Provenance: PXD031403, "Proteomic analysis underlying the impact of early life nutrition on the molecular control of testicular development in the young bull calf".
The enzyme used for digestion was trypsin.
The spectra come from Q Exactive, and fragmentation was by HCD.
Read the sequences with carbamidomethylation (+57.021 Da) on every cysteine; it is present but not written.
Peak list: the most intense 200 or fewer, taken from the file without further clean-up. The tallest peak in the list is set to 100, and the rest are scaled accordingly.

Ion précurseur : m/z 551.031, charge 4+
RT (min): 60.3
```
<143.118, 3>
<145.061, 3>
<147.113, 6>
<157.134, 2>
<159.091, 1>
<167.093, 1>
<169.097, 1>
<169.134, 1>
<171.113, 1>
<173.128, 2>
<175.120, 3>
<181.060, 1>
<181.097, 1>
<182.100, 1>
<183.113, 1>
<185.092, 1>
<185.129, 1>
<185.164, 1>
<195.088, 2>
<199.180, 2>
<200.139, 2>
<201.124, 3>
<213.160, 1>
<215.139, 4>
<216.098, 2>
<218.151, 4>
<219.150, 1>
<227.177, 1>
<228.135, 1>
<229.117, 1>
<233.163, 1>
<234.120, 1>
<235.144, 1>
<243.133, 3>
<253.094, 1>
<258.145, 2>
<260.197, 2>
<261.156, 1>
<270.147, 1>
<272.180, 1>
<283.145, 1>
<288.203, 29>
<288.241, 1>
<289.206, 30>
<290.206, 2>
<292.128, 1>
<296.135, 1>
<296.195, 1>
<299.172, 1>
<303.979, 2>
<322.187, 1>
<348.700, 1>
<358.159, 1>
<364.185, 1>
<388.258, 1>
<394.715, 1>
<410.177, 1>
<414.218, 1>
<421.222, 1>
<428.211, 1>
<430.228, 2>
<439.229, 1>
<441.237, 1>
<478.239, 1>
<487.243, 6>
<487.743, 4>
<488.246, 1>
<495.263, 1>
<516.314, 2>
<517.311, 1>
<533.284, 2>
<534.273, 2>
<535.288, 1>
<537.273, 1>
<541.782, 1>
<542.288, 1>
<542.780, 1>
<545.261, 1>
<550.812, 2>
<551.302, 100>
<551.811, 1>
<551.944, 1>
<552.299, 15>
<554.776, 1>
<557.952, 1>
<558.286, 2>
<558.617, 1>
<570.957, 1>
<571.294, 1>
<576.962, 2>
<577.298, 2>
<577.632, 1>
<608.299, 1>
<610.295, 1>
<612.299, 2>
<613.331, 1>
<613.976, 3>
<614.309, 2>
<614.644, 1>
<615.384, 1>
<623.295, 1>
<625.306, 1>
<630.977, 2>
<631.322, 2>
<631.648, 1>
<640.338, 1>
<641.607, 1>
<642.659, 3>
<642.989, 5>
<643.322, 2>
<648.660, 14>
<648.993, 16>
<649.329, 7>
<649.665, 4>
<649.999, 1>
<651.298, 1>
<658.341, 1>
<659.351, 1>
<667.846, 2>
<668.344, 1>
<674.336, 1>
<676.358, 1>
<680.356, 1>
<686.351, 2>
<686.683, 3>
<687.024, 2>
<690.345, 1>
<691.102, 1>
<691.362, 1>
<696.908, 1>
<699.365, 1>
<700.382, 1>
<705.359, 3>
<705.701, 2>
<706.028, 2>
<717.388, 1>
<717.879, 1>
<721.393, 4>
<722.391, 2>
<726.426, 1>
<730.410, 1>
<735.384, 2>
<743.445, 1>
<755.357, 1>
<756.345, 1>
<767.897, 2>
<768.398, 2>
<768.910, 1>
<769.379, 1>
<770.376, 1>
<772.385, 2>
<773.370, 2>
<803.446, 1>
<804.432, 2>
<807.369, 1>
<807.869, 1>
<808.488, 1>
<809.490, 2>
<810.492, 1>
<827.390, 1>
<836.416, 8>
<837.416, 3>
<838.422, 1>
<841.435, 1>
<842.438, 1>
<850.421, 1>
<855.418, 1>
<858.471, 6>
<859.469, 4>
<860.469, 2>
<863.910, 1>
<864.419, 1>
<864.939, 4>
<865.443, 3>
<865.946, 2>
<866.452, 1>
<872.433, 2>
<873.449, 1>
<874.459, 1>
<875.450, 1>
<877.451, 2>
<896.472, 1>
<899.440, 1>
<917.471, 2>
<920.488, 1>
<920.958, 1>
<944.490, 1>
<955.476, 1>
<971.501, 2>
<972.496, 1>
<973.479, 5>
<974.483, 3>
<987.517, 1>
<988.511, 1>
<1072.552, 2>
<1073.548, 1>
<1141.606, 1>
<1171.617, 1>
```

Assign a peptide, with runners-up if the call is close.
SGISQGHTVYVVHDGFEGLAK
Confidence: 99%

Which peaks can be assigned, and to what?
147.113 is y1 | 218.151 is y2 | 388.258 is y4 | 721.393 is y7 | 836.416 is y8 | 973.479 is y9 | 487.243 is y9^2 | 1072.552 is y10 | 1171.617 is y11 | 667.846 is y12^2 | 717.388 is y13^2 | 767.897 is y14^2 | 557.952 is y15^3 | 864.939 is y16^2 | 576.962 is y16^3 | 648.660 is y18^3 | 686.351 is y19^3 | 705.359 is y20^3 | 145.061 is b2 | 258.145 is b3 | 769.379 is b15^2 | 200.139 is y2-H2O | 201.124 is y2-NH3 | 955.476 is y9-H2O | 478.239 is y9-H2O^2 | 850.421 is b9-NH3 | 674.336 is b13-H2O^2 | 296.135 is int(GHT) | 364.185 is int(TVY) | 410.177 is int(SQGH) | 487.743 is y9^2 iso1 | 488.246 is y9^2 iso2 | 558.286 is y15^3 iso1 | 558.617 is y15^3 iso2 | 577.298 is y16^3 iso1 | 577.632 is y16^3 iso2 | 648.993 is y18^3 iso1 | 649.329 is y18^3 iso2 | 649.665 is y18^3 iso3 | 668.344 is y12^2 iso1 | 686.683 is y19^3 iso1 | 687.024 is y19^3 iso2 | 722.391 is y7 iso1 | 768.398 is y14^2 iso1 | 837.416 is y8 iso1 | 838.422 is y8 iso2 | 865.443 is y16^2 iso1 | 865.946 is y16^2 iso2 | 866.452 is y16^2 iso3 | 974.483 is y9 iso1 | 1073.548 is y10 iso1

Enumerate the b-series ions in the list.
b2, b3 and b15.